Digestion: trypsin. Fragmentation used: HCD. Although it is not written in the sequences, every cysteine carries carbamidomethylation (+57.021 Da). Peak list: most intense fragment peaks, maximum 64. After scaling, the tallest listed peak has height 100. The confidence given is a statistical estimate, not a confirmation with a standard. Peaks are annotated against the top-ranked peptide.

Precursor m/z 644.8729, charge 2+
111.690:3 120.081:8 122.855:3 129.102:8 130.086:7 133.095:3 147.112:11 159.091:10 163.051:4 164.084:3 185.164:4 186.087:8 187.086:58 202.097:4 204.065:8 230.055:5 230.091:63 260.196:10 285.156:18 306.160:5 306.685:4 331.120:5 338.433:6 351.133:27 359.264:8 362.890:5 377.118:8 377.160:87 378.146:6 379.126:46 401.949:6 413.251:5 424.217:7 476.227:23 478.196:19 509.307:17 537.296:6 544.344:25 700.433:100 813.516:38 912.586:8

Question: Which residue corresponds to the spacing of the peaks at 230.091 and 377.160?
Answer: They sit 147.069 apart, and that matches phenylalanine (F) (residue mass 147.068).

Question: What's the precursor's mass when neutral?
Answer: Neutral mass: 1287.731 Da; formula: (m/z − 1.00728) × 2.

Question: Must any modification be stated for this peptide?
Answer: Yes. The peptide carries the following: carbamylation on the N-terminus.

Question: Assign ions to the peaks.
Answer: imm(F) = 120.081, y1-H2O = 129.102, y1-NH3 = 130.086, y1 = 147.112, imm(W) = 159.091, GQ internal = 186.087, a1 = 202.097, b1 = 230.091, y2 = 260.196, VGQ internal = 285.156, y3 = 359.264, b2 = 377.160, b3 = 476.227, y5 = 544.344, y7 = 700.433, y8 = 813.516, y9 = 912.586

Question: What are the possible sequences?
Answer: (+43.01)-WFVLGVGQVIK, 99%

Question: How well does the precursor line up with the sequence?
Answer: Calculated m/z: 644.8742; error: -2.1 ppm.

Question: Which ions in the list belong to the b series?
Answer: b1, b2 and b3.

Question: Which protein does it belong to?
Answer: Peptidyl-prolyl cis-trans isomerase FKBP7 (FKBP7, Q9Y680), residues 84 to 94.